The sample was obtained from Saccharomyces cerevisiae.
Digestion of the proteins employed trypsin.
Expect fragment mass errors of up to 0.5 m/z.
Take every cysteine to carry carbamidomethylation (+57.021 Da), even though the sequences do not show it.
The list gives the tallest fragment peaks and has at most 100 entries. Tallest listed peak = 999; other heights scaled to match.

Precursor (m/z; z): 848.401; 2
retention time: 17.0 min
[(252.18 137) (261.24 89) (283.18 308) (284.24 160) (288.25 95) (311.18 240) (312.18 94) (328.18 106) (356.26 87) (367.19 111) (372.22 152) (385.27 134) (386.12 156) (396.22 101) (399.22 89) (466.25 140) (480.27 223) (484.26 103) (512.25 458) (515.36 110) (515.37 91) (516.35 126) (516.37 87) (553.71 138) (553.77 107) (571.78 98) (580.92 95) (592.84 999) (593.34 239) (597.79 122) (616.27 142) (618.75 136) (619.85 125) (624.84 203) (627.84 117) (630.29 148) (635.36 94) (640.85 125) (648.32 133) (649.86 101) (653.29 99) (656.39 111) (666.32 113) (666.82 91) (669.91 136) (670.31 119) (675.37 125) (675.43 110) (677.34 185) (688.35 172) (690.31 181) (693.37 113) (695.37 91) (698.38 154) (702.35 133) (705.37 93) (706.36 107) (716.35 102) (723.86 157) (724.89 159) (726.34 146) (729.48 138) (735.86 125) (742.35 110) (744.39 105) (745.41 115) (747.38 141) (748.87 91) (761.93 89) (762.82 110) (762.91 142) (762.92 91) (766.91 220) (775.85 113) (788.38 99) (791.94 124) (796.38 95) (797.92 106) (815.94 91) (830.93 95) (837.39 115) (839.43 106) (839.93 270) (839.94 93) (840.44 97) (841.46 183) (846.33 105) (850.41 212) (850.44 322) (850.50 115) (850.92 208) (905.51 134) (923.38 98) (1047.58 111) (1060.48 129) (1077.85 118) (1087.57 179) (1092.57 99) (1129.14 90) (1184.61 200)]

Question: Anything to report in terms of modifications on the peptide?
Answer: Negative.

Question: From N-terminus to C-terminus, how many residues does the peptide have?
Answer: Residues: 14.

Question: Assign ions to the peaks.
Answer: 592.84 [y10 2+] | 512.25 [b4] | 283.18 [a2] | 311.18 [b2] | 1184.61 [y10] | 1087.57 [y9] | 385.27 [y3-NH3] | 515.36 [y4] | 706.36 [b6-H2O] | 484.26 [a4] | 288.25 [y2]

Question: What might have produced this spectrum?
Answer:
- YFSNPDDENVINLR (confidence 0.99)

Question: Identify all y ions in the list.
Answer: y2, y4, y9 and y10.

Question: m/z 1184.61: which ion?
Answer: It is y10 at m/z 1184.61: the last 10 residues (PDDENVINLR), charge 1+.